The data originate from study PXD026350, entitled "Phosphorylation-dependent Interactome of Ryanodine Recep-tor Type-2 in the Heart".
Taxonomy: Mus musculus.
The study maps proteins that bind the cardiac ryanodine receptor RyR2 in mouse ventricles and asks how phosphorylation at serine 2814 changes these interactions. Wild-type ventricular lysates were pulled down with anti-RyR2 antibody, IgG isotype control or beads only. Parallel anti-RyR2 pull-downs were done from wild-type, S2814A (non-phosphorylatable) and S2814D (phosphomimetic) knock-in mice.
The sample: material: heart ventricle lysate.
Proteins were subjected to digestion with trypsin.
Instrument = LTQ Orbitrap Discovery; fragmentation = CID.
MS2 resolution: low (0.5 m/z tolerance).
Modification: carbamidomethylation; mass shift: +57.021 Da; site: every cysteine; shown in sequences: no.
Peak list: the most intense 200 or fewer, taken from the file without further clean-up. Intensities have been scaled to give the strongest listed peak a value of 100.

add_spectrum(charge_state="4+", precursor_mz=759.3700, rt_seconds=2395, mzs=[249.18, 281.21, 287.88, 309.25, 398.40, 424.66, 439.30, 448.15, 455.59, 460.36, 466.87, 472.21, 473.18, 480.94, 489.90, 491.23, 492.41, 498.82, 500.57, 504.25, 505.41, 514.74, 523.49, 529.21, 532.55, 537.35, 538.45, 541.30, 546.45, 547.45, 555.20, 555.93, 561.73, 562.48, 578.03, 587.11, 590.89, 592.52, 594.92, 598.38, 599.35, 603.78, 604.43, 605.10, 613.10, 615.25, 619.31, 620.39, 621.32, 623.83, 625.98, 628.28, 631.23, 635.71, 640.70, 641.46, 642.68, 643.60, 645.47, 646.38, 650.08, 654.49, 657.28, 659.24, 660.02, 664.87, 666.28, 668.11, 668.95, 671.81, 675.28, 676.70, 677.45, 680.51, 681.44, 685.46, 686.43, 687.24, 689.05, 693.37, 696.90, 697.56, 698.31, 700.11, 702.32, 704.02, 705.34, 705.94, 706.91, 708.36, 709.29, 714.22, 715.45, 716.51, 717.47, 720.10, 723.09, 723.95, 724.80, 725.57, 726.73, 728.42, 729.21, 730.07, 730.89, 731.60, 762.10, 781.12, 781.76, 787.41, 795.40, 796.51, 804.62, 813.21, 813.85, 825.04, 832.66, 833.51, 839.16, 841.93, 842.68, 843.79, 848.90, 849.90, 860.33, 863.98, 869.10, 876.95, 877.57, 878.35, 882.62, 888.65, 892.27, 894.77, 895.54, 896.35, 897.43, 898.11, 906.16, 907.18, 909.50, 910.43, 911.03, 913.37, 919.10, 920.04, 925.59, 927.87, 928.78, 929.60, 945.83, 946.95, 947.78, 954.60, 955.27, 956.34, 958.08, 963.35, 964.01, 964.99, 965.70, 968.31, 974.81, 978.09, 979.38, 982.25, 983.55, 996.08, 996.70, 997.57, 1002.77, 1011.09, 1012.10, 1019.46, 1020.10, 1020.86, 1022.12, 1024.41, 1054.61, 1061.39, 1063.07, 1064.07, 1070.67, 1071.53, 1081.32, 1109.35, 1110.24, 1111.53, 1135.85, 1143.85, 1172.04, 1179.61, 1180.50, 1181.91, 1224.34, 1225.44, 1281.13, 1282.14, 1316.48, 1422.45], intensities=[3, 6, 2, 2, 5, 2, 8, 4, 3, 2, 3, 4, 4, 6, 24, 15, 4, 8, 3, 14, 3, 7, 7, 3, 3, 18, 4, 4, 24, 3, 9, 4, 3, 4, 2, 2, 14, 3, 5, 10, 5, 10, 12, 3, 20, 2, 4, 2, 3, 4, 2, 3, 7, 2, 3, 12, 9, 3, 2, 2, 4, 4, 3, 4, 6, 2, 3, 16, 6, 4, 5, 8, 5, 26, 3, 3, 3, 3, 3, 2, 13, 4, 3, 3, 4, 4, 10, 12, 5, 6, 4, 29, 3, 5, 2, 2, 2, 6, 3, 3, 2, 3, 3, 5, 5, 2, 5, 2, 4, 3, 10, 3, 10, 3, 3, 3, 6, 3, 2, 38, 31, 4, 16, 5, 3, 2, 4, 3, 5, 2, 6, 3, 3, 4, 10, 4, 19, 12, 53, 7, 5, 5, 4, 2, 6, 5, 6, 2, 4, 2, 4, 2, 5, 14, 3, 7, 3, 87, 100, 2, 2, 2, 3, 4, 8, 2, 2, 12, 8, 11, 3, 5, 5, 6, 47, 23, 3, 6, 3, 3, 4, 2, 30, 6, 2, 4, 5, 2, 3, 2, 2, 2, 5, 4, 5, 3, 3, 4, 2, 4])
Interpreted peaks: 504.25 (y4) | 698.31 (y6 +GH) | 795.40 (y7 +P) | 909.50 (y8 +N) | 590.89 (y11++ +GVD) | 705.34 (y13++ +QT) | 841.93 (y15++ +CI) | 906.16 (y16++ +Q) | 604.43 (y16+++) | 963.35 (y17++ +D) | 1020.10 (y18++ +L) | 1070.67 (y19++ +T) | 848.90 (y23+++) | 491.23 (b4) | 675.28 (b6 +PS) | 895.54 (b8 +GY) | 555.20 (b10++ +TL) | 613.10 (b11++ +D) | 676.70 (b12++ +Q) | 954.60 (y17-H2O++) | 641.46 (y5 or y12++) | 680.51 (y18+++ or y6-H2O) | 714.22 (b7-H2O or y19+++) | 897.43 (y16-NH3++ or y16-H2O++) | 492.41 (b4 isotope) | 505.41 (y4 isotope) | 796.51 (y7 isotope) | 896.35 (b8 isotope)
ID: NKM[Oxidation]TPSGYTLDQCIQTGVDNPGHPFIK
Chance of being right: 0.99
PTMs: oxidation on M3
Molecular formula: C131H204N36O43S2
Theoretical neutral mass: 3033.4324 Da
Precursor error: +6.1 ppm
Bonds covered: 13 of 26
Taxon: Mus musculus
Order not fixed by the main ion series: N1-T4, P5-S6, G7-Y8, C13-I14, Q15-T16, G17-D19, G22-H23, P24-K27